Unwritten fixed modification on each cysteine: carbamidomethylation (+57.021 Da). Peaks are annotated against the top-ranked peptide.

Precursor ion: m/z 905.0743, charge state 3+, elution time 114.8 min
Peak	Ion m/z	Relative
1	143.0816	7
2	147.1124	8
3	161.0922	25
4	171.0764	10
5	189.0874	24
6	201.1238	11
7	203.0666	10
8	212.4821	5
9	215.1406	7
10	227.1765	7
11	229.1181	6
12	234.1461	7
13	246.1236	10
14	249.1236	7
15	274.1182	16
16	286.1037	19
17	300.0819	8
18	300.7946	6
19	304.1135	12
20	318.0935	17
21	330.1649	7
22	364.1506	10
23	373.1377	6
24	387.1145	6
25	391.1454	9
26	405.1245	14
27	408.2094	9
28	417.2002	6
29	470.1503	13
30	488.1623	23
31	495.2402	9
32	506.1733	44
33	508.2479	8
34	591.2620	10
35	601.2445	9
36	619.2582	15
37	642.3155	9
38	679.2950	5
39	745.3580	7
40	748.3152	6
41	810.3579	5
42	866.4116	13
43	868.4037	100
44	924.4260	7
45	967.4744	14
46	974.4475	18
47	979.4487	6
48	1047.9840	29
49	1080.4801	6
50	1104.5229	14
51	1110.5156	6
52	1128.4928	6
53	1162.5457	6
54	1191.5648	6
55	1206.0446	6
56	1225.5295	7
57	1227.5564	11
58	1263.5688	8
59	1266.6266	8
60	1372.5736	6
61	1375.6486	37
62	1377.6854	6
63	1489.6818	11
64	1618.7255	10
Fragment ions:
147.1124 y1
234.1461 y2
161.0922 y3++
408.2094 y4
495.2402 y5
642.3155 y6
868.4037 y8
967.4744 y9
1104.5229 y10
1191.5648 y11
1375.6486 y13
1489.6818 y14
1618.7255 y15
866.4116 y16++
974.4475 y18++
1047.9840 y19++
189.0874 b2
304.1135 b3
391.1454 b4
506.1733 b5
619.2582 b6
171.0764 b2-H2O
286.1037 b3-H2O
373.1377 b4-H2O
488.1623 b5-H2O
601.2445 b6-H2O
748.3152 b7-H2O
591.2620 a6
201.1238 DI-CO internal
203.0666 SD internal
229.1181 DI internal
249.1236 FT internal
300.0819 DSD-H2O internal
318.0935 DSD internal
330.1649 TDI internal
364.1506 FTD internal
405.1245 SDSD internal
508.2479 PSSHV internal
Sequence: TSDSDIFTDIENPSSHVPEFSSSSK (near certain)
PTMs: none | Chemical formula: C115H173N29O47 | Matched intensity: 76% | Cleavages seen: 20 of 24 | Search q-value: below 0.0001 | Neutral mass: 2712.201 Da

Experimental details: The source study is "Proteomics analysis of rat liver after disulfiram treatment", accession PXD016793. Source species: Rattus norvegicus. Sample conditions: strain: Sprague-Dawley; material: liver; treatment: none (standard diet alone); dose: 0 mg/kg body weight; medium: standard diet; time: 12 weeks. Digestion was done with trypsin. MS/MS on Q Exactive, fragmentation by HCD.